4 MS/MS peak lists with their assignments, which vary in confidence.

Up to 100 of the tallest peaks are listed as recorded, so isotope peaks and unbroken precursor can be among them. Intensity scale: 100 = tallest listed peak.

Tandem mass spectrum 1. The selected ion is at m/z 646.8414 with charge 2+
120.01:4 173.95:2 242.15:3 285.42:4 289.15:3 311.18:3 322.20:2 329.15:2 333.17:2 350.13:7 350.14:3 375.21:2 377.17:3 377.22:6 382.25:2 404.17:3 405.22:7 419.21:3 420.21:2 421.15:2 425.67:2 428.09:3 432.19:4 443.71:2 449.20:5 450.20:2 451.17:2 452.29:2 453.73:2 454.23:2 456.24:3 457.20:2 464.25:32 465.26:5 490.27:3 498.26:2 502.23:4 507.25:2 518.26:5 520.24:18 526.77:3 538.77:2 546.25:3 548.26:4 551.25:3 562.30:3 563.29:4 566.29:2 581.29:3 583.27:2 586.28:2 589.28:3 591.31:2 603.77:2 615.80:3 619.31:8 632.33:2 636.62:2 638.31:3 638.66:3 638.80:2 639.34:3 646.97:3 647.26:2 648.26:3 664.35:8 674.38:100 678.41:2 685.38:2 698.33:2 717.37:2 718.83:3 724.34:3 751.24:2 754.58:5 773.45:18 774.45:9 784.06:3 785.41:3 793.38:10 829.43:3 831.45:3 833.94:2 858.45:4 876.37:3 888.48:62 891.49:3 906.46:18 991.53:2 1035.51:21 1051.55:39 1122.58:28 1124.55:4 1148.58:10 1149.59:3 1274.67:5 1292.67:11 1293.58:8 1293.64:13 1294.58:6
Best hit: unknown

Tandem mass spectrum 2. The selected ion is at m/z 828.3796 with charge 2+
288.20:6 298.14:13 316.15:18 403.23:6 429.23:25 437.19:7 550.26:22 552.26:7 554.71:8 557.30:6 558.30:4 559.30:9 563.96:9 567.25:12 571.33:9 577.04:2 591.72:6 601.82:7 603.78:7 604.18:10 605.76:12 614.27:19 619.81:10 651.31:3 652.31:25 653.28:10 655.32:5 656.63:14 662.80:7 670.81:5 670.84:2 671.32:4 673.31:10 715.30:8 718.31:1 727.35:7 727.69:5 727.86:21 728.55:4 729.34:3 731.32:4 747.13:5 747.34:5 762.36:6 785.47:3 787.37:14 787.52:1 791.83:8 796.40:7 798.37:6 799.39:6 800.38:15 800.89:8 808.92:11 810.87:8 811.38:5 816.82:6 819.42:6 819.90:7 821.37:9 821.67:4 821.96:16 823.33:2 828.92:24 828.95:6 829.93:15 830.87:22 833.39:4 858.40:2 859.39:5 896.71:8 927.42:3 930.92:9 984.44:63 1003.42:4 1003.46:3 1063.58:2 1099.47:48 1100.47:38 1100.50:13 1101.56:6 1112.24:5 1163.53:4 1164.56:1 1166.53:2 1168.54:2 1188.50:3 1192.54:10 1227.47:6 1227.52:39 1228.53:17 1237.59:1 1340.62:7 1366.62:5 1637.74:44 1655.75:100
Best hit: unknown

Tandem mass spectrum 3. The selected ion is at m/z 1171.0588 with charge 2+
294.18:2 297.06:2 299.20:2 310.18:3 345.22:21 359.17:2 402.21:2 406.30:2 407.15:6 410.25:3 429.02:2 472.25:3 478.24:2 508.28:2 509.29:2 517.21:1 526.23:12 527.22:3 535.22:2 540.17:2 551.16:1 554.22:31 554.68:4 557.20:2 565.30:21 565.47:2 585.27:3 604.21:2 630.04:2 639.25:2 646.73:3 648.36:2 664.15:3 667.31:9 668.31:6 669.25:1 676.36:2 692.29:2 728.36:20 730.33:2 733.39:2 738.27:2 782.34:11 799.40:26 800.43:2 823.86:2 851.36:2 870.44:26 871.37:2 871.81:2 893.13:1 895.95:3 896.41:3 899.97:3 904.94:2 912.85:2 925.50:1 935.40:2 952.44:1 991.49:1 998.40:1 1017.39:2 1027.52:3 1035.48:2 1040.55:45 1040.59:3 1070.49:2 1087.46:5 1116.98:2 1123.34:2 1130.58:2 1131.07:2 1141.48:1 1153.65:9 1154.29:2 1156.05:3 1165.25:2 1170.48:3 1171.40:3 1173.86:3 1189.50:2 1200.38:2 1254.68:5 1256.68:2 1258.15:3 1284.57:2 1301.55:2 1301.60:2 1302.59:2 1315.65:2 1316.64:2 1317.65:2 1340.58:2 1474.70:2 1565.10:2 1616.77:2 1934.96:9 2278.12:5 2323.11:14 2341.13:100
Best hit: LAAC[Trioxidation]FLDSM[Oxidation]ATLGLAAYGYGIR
P(correct): 0.85
Lower-ranked matches: other (prob. 0.15)
Ion assignments: 345.22: y3; 407.15: b4; 508.28: y4; 554.22: b5; 565.30: y5; 667.31: b6; 668.31: b6 isotope; 728.36: y6; 782.34: b7; 799.40: y7; 851.36: b8-H2O; 870.44: y8; 998.40: b9-H2O; 1040.55: y10; 1070.49: y20-NH3++; 1087.46: b10; 1153.65: y11; 1254.68: y12; 1301.55: b12; 1340.58: b13-H2O; 1934.96: y18

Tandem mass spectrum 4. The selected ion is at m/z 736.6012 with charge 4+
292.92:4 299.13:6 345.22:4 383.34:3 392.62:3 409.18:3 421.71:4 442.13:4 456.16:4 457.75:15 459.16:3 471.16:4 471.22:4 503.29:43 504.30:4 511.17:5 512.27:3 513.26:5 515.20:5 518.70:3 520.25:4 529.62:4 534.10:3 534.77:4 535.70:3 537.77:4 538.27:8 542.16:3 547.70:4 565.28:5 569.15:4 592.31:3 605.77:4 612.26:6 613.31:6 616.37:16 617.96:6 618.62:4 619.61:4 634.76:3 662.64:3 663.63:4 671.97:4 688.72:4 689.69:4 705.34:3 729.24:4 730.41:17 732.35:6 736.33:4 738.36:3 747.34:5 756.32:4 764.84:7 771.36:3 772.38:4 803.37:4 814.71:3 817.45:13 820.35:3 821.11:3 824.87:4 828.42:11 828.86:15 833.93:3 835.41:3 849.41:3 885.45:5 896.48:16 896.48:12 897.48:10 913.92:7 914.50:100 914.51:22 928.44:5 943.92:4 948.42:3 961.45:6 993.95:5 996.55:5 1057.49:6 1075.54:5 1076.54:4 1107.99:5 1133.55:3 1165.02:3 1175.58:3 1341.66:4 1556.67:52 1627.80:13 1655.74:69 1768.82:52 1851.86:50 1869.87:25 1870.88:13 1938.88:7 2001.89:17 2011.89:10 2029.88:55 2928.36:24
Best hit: AGHPFM[Oxidation]WN[Deamidated]QHLGYVLTC[Carbamidomethyl]PSNLGTGLR
P(correct): 0.45
Lower-ranked matches: AGHPFM[Oxidation]WNQ[Deamidated]HLGYVLTC[Carbamidomethyl]PSNLGTGLR (prob. 0.20); AGHPFMW[Oxidation]N[Deamidated]QHLGYVLTC[Carbamidomethyl]PSNLGTGLR (prob. 0.10); other (prob. 0.25)
Ion assignments for the leading candidate: 299.13: int(PSN); 345.22: y3; 457.75: y9++; 503.29: y5; 504.30: y5 isotope; 537.77: y10++; 612.26: b10++; 616.37: y6; 730.41: y7; 732.35: parent-NH3++++; 817.45: y8; 896.48: y9-H2O; 914.51: y9; 1057.49: y10-NH3; 1175.58: y11; 1556.67: b13; 1655.74: b14; 1768.82: b15; 1851.86: b16-H2O; 1869.87: b16; 1870.88: b16 isotope; 2001.89: a17; 2011.89: b17-H2O; 2029.88: b17

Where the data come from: This sample is of Homo sapiens origin. Proteins were cut into peptides with trypsin. The instrument was timsTOF Pro, and the fragmentation method was CID.